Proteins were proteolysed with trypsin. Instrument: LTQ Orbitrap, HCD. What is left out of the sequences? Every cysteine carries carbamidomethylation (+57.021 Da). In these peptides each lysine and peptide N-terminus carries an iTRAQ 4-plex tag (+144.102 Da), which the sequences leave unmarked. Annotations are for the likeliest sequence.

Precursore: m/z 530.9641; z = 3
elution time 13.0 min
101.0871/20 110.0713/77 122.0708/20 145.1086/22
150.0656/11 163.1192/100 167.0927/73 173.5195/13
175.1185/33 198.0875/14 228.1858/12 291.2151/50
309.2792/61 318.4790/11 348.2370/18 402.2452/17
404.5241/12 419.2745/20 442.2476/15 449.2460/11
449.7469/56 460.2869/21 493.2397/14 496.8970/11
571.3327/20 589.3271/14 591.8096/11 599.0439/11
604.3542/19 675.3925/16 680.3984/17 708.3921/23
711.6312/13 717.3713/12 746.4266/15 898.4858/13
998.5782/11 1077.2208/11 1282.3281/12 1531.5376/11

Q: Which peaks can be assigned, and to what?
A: 291.22 y1; 348.24 y2; 419.27 y3; 604.35 y5; 675.39 y6; 746.43 y7; 442.25 y8++; 571.33 b5; 708.39 b6; 402.25 y3-NH3; 898.49 b8-H2O; 449.75 b8-H2O++; 680.40 a6; 110.07 immonium H; 145.11 whole tag

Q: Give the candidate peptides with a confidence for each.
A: LGQGAHHAAGQAGK
Confidence: firm
Could also be: none found

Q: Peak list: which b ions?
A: b5 and b6.